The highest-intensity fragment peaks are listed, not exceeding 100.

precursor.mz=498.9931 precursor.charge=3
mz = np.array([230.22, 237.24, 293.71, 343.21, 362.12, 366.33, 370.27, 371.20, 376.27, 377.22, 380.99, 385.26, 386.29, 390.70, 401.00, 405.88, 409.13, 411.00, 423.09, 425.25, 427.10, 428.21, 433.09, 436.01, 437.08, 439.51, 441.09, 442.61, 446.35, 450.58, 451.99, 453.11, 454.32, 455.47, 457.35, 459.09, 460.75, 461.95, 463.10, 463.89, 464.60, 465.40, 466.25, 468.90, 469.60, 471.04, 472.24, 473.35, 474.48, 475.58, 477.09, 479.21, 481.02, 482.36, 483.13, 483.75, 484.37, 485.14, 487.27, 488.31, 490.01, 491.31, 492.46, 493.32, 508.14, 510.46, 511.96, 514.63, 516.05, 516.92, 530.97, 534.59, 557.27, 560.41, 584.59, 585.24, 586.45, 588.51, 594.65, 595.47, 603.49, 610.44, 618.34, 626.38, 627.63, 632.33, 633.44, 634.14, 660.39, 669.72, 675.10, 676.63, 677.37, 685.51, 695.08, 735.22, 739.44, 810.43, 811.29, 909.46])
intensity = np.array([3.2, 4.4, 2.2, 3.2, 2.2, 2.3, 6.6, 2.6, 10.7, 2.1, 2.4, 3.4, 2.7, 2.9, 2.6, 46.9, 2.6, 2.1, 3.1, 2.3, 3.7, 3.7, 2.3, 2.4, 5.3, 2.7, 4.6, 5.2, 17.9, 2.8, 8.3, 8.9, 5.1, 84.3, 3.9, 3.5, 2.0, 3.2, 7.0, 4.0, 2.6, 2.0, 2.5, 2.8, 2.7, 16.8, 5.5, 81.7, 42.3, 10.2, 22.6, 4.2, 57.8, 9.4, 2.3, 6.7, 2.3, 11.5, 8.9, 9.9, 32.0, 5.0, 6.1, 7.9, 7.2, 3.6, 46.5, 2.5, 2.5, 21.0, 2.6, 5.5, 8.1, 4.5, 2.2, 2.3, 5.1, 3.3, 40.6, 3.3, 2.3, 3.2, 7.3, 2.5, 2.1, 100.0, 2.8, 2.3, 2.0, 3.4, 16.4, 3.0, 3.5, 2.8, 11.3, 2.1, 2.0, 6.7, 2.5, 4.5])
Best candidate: [TMT6plex]-DPALLAVIPK[TMT6plex]
Reliability: 85%
Mods: a TMT 6/10/11-plex tag on the N-terminus and a TMT 6/10/11-plex tag on K10
Elemental formula: C65[13C]8H125N13[15N]2O17
Intensity explained: 31%
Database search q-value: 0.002
From protein: Exportin-5 (Xpo5, Q924C1)
Fragment annotation: {"376.27": "y1", "377.22": "y1 isotope", "405.88": "b6^2", "446.35": "b7-H2O^2", "455.47": "b7^2", "473.35": "y2", "511.96": "b8^2", "586.45": "y3", "626.38": "b4", "685.51": "y4", "739.44": "b5", "810.43": "b6", "811.29": "b6 isotope"}

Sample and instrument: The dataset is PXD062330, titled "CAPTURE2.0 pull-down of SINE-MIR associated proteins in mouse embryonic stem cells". Organism of origin: Mus musculus. The study asks which proteins associate with MIR (a SINE transposable element family) in mouse embryonic stem cells. Cell lines expressing biotinylated dCas9 with MIR-targeting sgRNAs were used for CAPTURE2.0 biotin pull-down, and the captured proteins were quantified by TMT-labelled mass spectrometry, with the conditions multiplexed in one run. Conditions of this sample: strain: embryonic stem cells; material: cells; extract: CAPTURE2.0 biotin pull-down (biotinylated dCas9 with MIR-targeting sgRNAs). Proteins were subjected to digestion with trypsin. Fragmentation was carried out by CID, with Orbitrap Eclipse as the instrument. The fragment scans are low resolution (about ±0.5 m/z).